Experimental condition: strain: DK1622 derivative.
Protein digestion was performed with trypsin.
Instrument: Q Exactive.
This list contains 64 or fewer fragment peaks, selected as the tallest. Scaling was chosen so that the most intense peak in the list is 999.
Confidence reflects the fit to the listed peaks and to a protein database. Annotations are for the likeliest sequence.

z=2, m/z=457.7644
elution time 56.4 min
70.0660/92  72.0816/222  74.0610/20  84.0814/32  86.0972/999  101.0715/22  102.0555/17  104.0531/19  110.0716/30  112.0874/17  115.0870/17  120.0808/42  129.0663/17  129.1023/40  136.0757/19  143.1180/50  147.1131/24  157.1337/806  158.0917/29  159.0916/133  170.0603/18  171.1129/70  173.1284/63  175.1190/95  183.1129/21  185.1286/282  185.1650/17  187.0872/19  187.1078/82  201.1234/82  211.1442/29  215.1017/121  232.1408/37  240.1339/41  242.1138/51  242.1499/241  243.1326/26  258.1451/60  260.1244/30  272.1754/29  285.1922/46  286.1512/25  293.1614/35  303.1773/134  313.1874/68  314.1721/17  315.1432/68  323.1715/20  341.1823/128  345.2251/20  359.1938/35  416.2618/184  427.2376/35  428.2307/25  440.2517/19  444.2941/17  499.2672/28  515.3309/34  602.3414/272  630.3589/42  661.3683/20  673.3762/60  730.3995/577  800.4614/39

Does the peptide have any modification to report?
No, there is none to report.

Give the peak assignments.
- immonium L/I, 86.0972
- a2+, 157.1337
- y7+, 730.3995
- b2+, 185.1286
- y5+, 602.3414
- b3+, 242.1499
- y4+, 416.2618
- y3+, 303.1773
- immonium W, 159.0916
- y1+, 175.1190
- internal LG, 171.1129
- b4+, 313.1874
- internal GAW, 315.1432
- y6+, 673.3762
- internal LG-CO, 143.1180
- a4+, 285.1922
- y2+, 232.1408
- y5-NH3++, 293.1614
- y1-NH3+, 158.0917
- b5+, 499.2672
- internal LGAW, 428.2307
- y3-NH3+, 286.1512
- internal GA-CO, 101.0715
- internal GA, 129.0663
- immonium R-NH3, 112.0874

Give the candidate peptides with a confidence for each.
* ALGAWLAGR - almost certain

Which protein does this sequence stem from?
Aminotransferase, class V (MXAN_1570, Q1DC01), residues 334 to 342.

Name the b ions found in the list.
b2, b3, b4 and b5.

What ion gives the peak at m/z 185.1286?
m/z 185.1286 is b2+: the first 2 residues (AL), charge 1+.

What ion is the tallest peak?
The m/z 86.0972 peak is immonium L/I, meaning the immonium ion of leucine or isoleucine.